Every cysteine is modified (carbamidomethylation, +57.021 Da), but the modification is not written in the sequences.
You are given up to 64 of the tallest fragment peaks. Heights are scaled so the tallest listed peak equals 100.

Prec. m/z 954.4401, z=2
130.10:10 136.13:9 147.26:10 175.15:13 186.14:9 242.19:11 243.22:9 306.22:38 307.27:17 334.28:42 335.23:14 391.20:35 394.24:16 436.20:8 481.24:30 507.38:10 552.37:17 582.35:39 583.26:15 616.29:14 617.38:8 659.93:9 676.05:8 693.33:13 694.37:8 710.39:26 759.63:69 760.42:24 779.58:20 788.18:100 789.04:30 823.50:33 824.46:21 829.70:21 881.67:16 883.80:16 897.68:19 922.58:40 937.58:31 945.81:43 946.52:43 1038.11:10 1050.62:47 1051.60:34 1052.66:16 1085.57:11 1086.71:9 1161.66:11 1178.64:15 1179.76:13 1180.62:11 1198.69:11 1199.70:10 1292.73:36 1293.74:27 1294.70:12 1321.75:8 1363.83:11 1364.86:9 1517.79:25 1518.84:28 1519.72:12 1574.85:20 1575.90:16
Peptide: M[+15.9949]WGPGANQGGILQTSSCK
How sure: very high
Modifications: oxidation on M1; Theoretical neutral mass: 1906.8666 Da; Mass error: -0.5 ppm; Share of listed intensity explained: 66%
Fragment assignments: {"130.10": "y1-NH3", "147.26": "y1", "306.22": "a2", "307.27": "y2", "334.28": "b2", "391.20": "b3", "394.24": "y3", "481.24": "y4", "582.35": "y5", "583.26": "y5 13C", "616.29": "b6", "693.33": "y6-NH3", "710.39": "y6", "759.63": "y15++", "788.18": "y16++", "823.50": "y7", "824.46": "y7 13C", "945.81": "parent-H2O++", "1050.62": "y10", "1051.60": "y10 13C", "1085.57": "b11", "1086.71": "b11 13C", "1161.66": "y11-NH3", "1178.64": "y11", "1179.76": "y11 13C", "1198.69": "b12", "1199.70": "b12 13C", "1292.73": "y12", "1293.74": "y12 13C", "1363.83": "y13", "1364.86": "y13 13C", "1517.79": "y15", "1518.84": "y15 13C", "1574.85": "y16", "1575.90": "y16 13C"}

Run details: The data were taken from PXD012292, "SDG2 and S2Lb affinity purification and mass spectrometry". The biological source of the sample is Arabidopsis thaliana. Sample details: material: seedlings; time: 10 days old. For digestion, trypsin was used. Run on Orbitrap Fusion. The fragment scans are low resolution (about ±0.5 m/z).